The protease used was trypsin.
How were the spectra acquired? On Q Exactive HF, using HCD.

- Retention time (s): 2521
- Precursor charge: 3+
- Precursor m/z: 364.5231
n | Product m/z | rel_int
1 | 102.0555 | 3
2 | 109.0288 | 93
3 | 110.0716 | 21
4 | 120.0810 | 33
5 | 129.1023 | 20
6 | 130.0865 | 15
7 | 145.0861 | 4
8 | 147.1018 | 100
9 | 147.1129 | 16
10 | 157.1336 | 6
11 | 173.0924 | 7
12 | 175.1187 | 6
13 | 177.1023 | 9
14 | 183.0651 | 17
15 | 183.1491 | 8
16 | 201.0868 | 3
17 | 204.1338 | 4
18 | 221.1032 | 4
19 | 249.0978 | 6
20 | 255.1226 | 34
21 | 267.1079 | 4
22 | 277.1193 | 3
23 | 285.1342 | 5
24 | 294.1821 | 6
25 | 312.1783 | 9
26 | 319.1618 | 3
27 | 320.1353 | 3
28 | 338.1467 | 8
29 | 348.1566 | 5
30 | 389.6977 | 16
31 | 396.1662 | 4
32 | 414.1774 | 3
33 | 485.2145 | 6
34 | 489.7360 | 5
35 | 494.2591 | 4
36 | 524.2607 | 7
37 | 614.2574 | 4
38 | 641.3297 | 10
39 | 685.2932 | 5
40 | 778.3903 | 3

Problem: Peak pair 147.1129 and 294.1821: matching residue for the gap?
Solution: The gap is 147.0692, which matches phenylalanine (F), residue mass 147.0684.

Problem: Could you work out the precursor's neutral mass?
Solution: 1090.547 Da, i.e. (m/z − 1.00728) × 3.

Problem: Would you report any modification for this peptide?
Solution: None to report.

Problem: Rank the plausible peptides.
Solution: {"LAEHFEAFK": "near certain"}

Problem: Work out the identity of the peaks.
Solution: y1 +K = 147.1129, y2 +F = 294.1821, y4 +EA = 494.2591, y5 +F = 641.3297, y6 +H = 778.3903, y6++ = 389.6977, y8++ +AE = 489.7360, y1-H2O = 129.1023, y1-NH3 = 130.0865, a2 = 157.1336, internal AEH-H2O = 320.1353, internal AEH = 338.1467, internal FEA = 348.1566, internal EHF-H2O = 396.1662, internal EHF = 414.1774, internal AEHF = 485.2145, immonium E = 102.0555, immonium H = 110.0716, immonium F = 120.0810

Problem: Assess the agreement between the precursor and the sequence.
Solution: The calculated m/z equals 364.5222; accordingly, the error equals +2.5 ppm.